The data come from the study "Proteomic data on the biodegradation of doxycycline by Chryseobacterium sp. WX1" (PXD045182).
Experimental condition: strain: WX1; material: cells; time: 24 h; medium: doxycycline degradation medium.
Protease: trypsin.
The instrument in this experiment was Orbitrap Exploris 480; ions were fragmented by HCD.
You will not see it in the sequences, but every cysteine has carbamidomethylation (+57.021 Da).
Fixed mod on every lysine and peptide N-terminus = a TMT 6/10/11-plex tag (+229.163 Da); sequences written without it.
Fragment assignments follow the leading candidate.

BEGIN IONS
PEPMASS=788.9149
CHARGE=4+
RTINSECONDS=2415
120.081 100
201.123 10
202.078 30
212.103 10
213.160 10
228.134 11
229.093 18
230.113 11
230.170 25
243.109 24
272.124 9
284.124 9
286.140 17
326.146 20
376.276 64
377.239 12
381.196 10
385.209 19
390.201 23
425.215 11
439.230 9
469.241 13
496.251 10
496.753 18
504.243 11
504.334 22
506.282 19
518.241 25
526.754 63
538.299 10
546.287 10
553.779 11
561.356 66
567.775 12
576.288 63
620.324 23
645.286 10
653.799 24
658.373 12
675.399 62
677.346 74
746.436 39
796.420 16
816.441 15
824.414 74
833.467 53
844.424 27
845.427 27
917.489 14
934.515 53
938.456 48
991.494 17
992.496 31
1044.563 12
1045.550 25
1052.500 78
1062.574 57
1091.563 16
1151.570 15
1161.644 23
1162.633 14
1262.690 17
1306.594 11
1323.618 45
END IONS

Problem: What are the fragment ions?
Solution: 376.28 [y1 +K], 504.33 [y2 +Q], 561.36 [y3 +G], 675.40 [y4 +N], 746.44 [y5 +A], 833.47 [y6 +S], 934.52 [y7 +T], 1062.57 [y8 +Q], 1161.64 [y9 +V], 1262.69 [y10 +T], 377.24 [b1 +F], 506.28 [b2 +E], 620.32 [b3 +N], 677.35 [b4 +G], 824.41 [b5 +F], 938.46 [b6 +N], 1052.50 [b7 +N], 1151.57 [b8 +V], 1323.62 [b10 +GD], 658.37 [y4-NH3], 816.44 [y6-NH3], 917.49 [y7-NH3], 1044.56 [y8-H2O], 1045.55 [y8-NH3], 1306.59 [b10-NH3], 796.42 [a5], 201.12 [int(TV)], 212.10 [int(QT-H2O)], 213.16 [int(IV)], 228.13 [int(LN)], 229.09 [int(NN)], 230.11 [int(QT)], 243.11 [int(NQ)], 272.12 [int(VGD)], 286.14 [int(GDI)], 385.21 [int(VGDI)], 120.08 [imm F], 230.17 [whole tag]

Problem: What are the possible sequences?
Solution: FENGFNNVGDIVLNQTVQTSANGQK
Match probability: 99%

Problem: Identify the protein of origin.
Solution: Copper-binding protein MbnP-like domain-containing protein (EU348_12590, A0A411DNM6, Chryseobacterium indologenes), residues 43 to 67.

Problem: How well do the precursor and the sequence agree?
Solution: The error is 0.0 ppm relative to the theoretical m/z of 788.9149.

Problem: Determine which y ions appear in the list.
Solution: y1, y2, y3, y4, y5, y6, y7, y8, y9 and y10.

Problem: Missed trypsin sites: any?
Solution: No missed cleavages.